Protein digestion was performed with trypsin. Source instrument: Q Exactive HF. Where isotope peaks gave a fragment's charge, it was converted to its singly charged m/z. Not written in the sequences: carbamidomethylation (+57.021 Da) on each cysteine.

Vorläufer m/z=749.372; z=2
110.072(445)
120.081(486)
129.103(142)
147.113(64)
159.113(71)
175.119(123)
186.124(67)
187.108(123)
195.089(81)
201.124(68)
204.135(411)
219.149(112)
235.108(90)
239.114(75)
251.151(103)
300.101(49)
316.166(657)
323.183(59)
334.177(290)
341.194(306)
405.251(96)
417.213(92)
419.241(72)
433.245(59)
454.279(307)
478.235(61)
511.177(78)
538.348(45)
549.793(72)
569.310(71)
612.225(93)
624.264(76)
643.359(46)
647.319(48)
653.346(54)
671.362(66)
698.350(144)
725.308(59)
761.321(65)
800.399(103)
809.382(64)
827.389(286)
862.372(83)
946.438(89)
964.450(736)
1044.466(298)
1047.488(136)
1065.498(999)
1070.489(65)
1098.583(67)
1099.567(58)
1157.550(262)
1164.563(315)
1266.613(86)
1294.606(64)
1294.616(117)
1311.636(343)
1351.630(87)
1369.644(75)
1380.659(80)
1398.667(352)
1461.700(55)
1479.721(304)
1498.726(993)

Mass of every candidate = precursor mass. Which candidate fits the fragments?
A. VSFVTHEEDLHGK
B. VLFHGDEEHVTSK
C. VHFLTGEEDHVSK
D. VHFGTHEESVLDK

Answer: A
For the b and y ions, the match counts are 20 for A, 3 for B, 3 for C and 3 for D.

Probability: 99%
Labelled peaks: 110.072: immonium H, 120.081: immonium F, 129.103: y1-H2O, 147.113: y1, 159.113: a2, 186.124: y2-H2O, 187.108: b2, 195.089: internal-HG, 201.124: internal-VT, 204.135: y2, 235.108: internal-SF, 239.114: internal-TH, 251.151: internal-LH, 316.166: b3-H2O, 323.183: y3-H2O, 334.177: b3, 341.194: y3, 405.251: a4, 433.245: b4, 454.279: y4, 511.177: internal-HEED, 569.310: y5, 647.319: y11-H2O++, 653.346: b6-H2O, 698.350: y6, 800.399: b7, 809.382: y7-H2O, 827.389: y7, 946.438: y8-H2O, 964.450: y8, 1044.466: b9, 1047.488: y9-H2O, 1065.498: y9, 1157.550: b10, 1164.563: y10, 1266.613: a11, 1294.606: b11, 1311.636: y11, 1351.630: b12, 1380.659: y12-H2O, 1398.667: y12